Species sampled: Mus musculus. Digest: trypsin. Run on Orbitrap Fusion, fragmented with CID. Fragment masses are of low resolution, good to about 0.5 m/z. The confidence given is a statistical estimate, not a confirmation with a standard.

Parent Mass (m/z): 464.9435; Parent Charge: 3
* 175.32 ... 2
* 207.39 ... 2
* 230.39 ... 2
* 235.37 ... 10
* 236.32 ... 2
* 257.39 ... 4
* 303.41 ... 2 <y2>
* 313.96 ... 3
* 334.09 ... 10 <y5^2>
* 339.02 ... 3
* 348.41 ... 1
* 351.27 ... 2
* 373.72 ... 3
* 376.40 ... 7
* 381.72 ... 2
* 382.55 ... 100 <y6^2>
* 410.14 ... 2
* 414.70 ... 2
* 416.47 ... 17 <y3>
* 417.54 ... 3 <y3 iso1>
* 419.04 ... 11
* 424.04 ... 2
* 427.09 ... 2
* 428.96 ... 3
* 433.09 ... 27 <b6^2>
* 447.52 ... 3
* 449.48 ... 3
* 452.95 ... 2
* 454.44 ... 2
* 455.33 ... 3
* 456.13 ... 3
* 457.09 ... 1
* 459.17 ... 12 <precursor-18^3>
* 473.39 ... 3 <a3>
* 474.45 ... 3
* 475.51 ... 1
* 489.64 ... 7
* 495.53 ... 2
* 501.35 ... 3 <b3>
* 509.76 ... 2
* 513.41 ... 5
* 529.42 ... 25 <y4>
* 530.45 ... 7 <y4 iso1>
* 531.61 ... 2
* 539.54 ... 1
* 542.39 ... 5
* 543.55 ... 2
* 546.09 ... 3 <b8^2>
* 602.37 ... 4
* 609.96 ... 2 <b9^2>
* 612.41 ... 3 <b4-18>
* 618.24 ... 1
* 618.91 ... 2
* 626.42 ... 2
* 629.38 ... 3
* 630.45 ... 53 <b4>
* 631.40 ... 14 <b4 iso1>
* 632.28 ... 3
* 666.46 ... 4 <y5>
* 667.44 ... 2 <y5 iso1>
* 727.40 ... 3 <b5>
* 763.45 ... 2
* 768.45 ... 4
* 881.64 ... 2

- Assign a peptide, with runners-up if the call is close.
  (tmt)-IASEPHILQR (near certain, 99%)

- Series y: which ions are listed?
  y2, y3, y4, y5 and y6.

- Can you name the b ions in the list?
  b3, b4, b5, b6, b8 and b9.

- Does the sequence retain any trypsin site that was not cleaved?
  Missed sites: 0.